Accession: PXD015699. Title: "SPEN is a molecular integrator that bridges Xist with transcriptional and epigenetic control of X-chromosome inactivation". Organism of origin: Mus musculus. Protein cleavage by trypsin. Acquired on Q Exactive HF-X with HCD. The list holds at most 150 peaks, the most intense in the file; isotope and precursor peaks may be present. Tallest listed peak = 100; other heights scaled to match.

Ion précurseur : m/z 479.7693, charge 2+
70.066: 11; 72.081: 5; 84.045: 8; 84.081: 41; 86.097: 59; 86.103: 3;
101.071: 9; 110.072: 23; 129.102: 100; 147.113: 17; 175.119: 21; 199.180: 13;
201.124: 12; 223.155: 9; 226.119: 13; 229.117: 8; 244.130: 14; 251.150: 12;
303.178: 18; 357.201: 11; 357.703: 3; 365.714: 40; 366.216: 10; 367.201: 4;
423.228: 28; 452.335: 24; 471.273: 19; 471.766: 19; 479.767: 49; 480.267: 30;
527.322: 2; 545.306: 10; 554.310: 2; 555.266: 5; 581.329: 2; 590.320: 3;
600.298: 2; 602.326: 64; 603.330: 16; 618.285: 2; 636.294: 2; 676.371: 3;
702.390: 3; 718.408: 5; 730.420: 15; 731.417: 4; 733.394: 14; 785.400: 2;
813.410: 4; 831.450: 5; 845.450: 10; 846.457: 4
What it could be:
1. LDKGLEQR | 99%
PTMs: none
Formula: C40H71N13O14
Monoisotopic mass: 957.5243 Da
Error: -0.3 ppm
Matched intensity: 60%
Bond coverage: 7 of 7
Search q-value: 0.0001
Taxon: Mus musculus
Observed mass: 957.524 Da
Fragment ions: 84.045 [immonium E-H2O] | 84.081 [immonium K-NH3] | 86.097 [immonium L/I] | 101.071 [immonium Q] | 175.119 [y1] | 201.124 [a2] | 229.117 [b2] | 244.130 [DK internal] | 303.178 [y2] | 357.201 [y6-NH3++] | 357.703 [y6-NH3++ iso1] | 365.714 [y6++] | 366.216 [y6++ iso1] | 423.228 [y7++] | 479.767 [precursor++] | 480.267 [precursor++ iso1] | 527.322 [b5] | 545.306 [y4] | 602.326 [y5] | 603.330 [y5 iso1] | 730.420 [y6] | 731.417 [y6 iso1] | 845.450 [y7] | 846.457 [y7 iso1]